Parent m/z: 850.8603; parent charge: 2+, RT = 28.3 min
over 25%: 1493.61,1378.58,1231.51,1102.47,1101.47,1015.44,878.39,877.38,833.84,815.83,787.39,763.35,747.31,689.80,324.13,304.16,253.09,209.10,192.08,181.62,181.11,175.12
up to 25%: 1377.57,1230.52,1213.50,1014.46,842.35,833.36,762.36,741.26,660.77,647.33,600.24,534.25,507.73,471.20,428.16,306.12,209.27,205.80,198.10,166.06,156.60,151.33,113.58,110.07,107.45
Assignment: AHDFESHDDITEER (prob. 99%)
Mods: none
Molecular formula: C70H101N21O29
Theoretical neutral mass: 1699.7074 Da
Explained intensity: 46%
Precursor neutral mass: 1699.706 Da
Termini: one end was not made by the enzyme
Fragment matches: 110.07 = imm(H); 175.12 = y1; 181.11 = a2; 209.10 = b2; 253.09 = int. HD; 304.16 = y2; 306.12 = b3-H2O; 324.13 = b3; 471.20 = b4; 507.73 = y8^2+; 534.25 = y4; 600.24 = b5; 647.33 = y5; 762.36 = y6; 842.35 = precursor-NH3^2+; 877.38 = y7; 1014.46 = y8; 1101.47 = y9; 1213.50 = y10-NH3; 1230.52 = y10; 1377.57 = y11

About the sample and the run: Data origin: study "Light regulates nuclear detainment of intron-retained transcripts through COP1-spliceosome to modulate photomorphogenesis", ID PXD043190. The sample is from Arabidopsis thaliana. Experimental condition: genotype: DCS1 overexpression (YFP tag); treatment: immunoprecipitation bait DCS1 (YFP tag). Peptides were generated by digestion with trypsin. Instrument and fragmentation method: Orbitrap Fusion, HCD.